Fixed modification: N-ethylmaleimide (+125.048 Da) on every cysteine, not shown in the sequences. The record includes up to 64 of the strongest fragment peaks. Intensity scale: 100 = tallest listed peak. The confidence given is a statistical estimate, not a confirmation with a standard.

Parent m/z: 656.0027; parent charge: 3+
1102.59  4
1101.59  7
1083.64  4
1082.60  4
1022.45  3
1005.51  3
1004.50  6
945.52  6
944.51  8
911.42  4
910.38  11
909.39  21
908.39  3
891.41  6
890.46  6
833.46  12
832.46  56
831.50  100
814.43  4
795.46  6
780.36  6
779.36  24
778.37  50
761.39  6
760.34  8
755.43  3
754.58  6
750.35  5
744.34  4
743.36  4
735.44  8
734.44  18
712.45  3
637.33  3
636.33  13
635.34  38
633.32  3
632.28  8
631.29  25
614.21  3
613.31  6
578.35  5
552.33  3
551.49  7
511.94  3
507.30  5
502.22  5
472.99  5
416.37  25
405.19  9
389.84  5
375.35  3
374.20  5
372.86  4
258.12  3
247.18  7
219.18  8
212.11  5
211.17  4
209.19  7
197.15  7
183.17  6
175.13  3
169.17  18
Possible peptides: {"[Acetyl]-LAM[Oxidation]QEFMILPVGAANFR": "fair, 75%"}
Peak assignments: y1 175.13; y4 507.30; y5 578.35; y6 635.34; y7 734.44; y8 831.50; y8^2 416.37; y9 944.51; y9^2 472.99; b3 374.20; b4 502.22; b5 631.29; b6 778.37; b7 909.39; b8 1022.45; b8^2 511.94; b2-H2O 209.19; b5-H2O 613.31; b6-H2O 760.34; b8-H2O 1004.50; b5 M+1 632.28; y6 M+1 636.33; y7 M+1 735.44; b6 M+1 779.36; y8 M+1 832.46; b7 M+1 910.38; b8-H2O M+1 1005.51

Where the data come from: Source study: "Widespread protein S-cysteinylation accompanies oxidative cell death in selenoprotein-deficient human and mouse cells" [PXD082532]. Species listed for the study: Homo sapiens and Mus musculus. The study asks whether disrupting selenocysteine metabolism upstream of GPX4 drives oxidative cell death, measuring protein S-cysteinylation. PSTK-knockout human HT-1080 cells and Txnrd1-knockout mouse Pfa1 cells were treated with or without buthionine sulfoximine to deplete glutathione, in the presence of liproxstatin-1, and cysteinylated, NEM-capped and unmodified cysteines were quantified in the same run. Conditions of this sample: extract: in-gel tryptic digest. Digestion protease: trypsin. Mass spectrometer Orbitrap Fusion Lumos, fragmentation HCD. The fragment scans are low resolution (about ±0.5 m/z).